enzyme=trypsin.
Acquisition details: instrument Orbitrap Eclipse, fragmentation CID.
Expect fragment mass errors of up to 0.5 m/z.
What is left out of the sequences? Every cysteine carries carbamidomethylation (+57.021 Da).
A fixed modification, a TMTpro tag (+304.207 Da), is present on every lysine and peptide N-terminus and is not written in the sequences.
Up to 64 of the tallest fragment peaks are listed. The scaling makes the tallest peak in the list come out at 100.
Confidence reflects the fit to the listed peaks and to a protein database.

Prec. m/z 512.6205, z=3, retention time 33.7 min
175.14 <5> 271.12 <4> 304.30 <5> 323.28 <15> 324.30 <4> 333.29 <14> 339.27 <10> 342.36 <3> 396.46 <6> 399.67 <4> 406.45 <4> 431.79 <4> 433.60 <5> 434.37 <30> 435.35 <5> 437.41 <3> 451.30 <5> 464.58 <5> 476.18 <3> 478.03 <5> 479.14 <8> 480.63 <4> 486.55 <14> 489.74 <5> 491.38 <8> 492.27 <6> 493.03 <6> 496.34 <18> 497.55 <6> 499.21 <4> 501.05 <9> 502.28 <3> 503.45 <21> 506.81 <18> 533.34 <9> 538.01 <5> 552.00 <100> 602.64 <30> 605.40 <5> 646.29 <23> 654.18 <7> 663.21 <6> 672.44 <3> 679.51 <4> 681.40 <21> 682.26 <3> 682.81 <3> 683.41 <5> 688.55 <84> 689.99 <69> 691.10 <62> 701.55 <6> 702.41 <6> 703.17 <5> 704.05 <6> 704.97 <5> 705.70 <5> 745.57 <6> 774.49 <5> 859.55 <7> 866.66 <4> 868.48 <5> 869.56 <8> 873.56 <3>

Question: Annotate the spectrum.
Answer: 175.14 = y_1; 333.29 = y_3; 533.34 = y_5; 745.57 = y_7; 859.55 = y_8; 552.00 = y_10²⁺; 434.37 = b_1; 538.01 = b_7²⁺; 602.64 = b_8²⁺; 681.40 = b_10²⁺; 503.45 = b_2-H2O; 774.49 = b_4-NH3; 339.27 = b_3²⁺ or y_9³⁺; 646.29 = y_6 or b_9²⁺; 506.81 = parent-H2O³⁺; 435.35 = b_1 M+1

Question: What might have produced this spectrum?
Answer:
1. ESRNVLAESAR - 99%